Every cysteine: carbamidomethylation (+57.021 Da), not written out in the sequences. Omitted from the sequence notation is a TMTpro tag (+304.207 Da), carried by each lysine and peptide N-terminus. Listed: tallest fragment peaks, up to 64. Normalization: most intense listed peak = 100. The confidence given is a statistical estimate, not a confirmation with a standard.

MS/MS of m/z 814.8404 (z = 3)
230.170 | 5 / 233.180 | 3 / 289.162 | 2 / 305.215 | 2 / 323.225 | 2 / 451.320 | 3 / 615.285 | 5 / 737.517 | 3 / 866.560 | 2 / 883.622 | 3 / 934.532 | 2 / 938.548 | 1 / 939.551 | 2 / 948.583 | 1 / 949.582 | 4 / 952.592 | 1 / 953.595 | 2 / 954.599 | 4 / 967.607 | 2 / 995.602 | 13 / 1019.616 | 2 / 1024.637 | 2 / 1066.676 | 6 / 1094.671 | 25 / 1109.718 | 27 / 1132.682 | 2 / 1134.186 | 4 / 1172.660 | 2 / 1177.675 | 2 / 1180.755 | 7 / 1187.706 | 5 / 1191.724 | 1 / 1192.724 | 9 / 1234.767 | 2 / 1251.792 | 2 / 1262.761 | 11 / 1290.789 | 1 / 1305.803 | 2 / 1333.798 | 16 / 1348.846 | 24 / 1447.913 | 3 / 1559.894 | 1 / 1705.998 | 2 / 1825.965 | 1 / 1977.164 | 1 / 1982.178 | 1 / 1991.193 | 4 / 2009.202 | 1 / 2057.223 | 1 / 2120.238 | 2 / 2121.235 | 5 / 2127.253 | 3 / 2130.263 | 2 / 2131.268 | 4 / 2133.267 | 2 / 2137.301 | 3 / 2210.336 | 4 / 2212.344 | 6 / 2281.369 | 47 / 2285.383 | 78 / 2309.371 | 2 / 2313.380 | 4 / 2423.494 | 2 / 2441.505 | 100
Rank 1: KEEVPAAPEKK
Estimated confidence: 0.99
Formula: C86[13C]28H192N18[15N]8O30 | Precursor mass error: -0.3 ppm | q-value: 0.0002 | Protein match: Neurofilament heavy polypeptide (Nefh, P16884) | Order taken from the database: P8-E9
Labelled peaks:
305.215,cleaved tag
451.320,y1
737.517,b1
866.560,b2
883.622,y2
967.607,a3
995.602,b3
1066.676,a4
1094.671,b4
1109.718,y4
1180.755,y5
1191.724,b5
1234.767,y6-NH3
1251.792,y6
1262.761,b6
1305.803,a7
1333.798,b7
1348.846,y7
1447.913,y8
1559.894,b9
1705.998,y10

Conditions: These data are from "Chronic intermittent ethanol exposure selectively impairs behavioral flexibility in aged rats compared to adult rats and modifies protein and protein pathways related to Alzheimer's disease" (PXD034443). The sample material stems from Rattus norvegicus. Proteins were cut into peptides with trypsin. Note that the instrument was Q Exactive HF.